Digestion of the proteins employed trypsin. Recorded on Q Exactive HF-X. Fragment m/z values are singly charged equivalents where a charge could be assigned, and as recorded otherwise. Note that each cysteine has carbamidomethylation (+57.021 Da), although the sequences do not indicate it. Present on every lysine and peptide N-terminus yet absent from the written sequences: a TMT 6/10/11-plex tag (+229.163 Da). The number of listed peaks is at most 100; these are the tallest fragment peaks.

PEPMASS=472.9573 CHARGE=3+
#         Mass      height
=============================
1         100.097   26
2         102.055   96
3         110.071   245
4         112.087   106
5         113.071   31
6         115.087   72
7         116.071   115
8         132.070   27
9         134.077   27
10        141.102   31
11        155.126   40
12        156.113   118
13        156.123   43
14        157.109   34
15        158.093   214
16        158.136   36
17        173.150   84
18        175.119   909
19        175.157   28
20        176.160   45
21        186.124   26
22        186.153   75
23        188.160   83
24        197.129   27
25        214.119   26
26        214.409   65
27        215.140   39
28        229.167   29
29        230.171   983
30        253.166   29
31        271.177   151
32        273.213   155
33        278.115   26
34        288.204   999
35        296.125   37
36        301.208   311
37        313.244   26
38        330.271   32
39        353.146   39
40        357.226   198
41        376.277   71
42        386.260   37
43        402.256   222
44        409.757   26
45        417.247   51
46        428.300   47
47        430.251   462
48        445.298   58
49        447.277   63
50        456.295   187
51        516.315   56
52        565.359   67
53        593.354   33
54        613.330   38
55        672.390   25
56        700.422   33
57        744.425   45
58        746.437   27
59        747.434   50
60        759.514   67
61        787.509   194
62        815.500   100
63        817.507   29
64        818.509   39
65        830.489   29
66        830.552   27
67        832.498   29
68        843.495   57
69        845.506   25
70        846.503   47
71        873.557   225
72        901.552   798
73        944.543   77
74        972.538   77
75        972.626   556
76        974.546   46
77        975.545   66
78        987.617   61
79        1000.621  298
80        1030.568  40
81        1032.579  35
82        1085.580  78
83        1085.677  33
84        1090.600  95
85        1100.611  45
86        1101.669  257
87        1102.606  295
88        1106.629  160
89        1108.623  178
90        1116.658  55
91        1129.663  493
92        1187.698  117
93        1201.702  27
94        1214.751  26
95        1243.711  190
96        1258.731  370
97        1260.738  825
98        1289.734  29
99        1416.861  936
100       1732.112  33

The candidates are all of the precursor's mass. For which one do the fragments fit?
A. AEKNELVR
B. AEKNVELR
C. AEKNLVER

Select B (AEKNVELR). b and y ions matched: 8 for A, 12 for B and 8 for C.

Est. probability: 99%
Identified fragments: immonium E 102.055 | immonium R-17 112.087 | y1-18 157.109 | y1-17 158.093 | y1 175.119 | cleaved tag 230.171 | y2-17 271.177 | a1 273.213 | y2 288.204 | b1 301.208 | a2 402.256 | y3 417.247 | b2 430.251 | y4 516.315 | y5-17 613.330 | internal EKNV 700.422 | a3 759.514 | b3 787.509 | a4 873.557 | b4 901.552 | a5 972.626 | y6 987.617 | b5 1000.621 | a6 1101.669 | y7 1116.658 | b6 1129.663 | parent 1416.861